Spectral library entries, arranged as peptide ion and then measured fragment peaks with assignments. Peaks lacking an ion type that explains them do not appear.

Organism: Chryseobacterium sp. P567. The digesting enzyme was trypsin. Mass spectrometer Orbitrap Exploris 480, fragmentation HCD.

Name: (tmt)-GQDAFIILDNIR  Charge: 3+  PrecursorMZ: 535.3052
120.08	100	immonium F
175.12	19	y1
199.18	13	internal II-CO
200.14	4	internal NI-CO
227.17	4	internal II
228.13	3	internal NI
229.12	3	internal LD
230.08	7	internal DN
230.17	13	cleaved tag
271.18	8	y2-NH3
287.19	3	b1
288.20	3	y2
343.16	5	internal LDN
385.22	3	y3-NH3
402.25	34	y3
415.25	6	b2
517.27	32	y4
530.28	76	b3
573.32	3	a4
601.31	98	b4
630.36	59	y5
720.38	26	a5
743.44	61	y6
748.38	94	b5
833.47	4	a6
856.52	20	y7
861.47	21	b6
974.56	3	b7
1003.60	5	y8
Certainty: 99%

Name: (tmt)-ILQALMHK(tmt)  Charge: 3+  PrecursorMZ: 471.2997
110.07	55	immonium H
230.17	39	cleaved tag
241.11	2	internal MH-CO
242.15	2	internal LQ
257.17	68	y2²⁺
269.11	6	internal MH
313.19	3	internal LQA
315.26	8	a1
322.69	12	y3²⁺
343.25	23	b1
376.28	82	y1
379.23	2	y4²⁺
414.75	2	y5²⁺
428.34	2	a2
456.34	37	b2
495.32	3	y2-H2O
513.33	80	y2
535.32	2	y7²⁺
556.40	5	a3
584.40	73	b3
627.44	11	a4
638.41	2	b4-NH3
644.37	42	y3
655.43	100	b4
740.52	8	a5
757.46	8	y4
768.52	46	b5
828.49	4	y5
899.56	12	b6
Certainty: 99%

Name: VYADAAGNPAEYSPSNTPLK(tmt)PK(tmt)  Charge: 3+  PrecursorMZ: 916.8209
136.08	41	immonium Y
141.10	11	internal PA-CO
169.10	25	internal PA
187.07	9	internal AD
230.17	24	cleaved tag
235.14	41	a2
243.11	5	internal AGN
258.11	21	internal ADA
263.14	27	b2
269.12	6	internal GNP
298.14	37	internal PAE
315.13	6	internal DAAG
329.15	10	internal ADAA
334.18	7	b3
350.13	26	internal YAD
376.28	8	y1
400.18	7	internal PSNT
421.17	16	internal YADA
449.20	11	b4
461.20	10	internal PAEY
473.33	100	y2
492.25	5	a5
520.24	12	b5
520.86	35	y5²⁺
548.24	13	internal PAEYS
568.40	10	internal PLK(tmt)
571.39	11	y6²⁺
628.41	7	y7²⁺
671.93	6	y8²⁺
711.45	8	y9-H2O²⁺
720.45	98	y9²⁺
745.32	9	b8-NH3
762.34	6	b8
763.97	58	y10²⁺
830.58	18	y3
845.50	38	y11²⁺
901.01	7	y12-H2O²⁺
910.02	24	y12²⁺
945.54	12	y13²⁺
985.06	11	y14-H2O²⁺
985.56	16	y14-NH3²⁺
994.07	76	y14²⁺
1040.72	71	y5
1079.60	7	y16²⁺
1141.77	14	y6
1255.81	6	y7
1342.85	6	y8
1439.90	36	y9
1526.94	13	y10
Certainty: 99%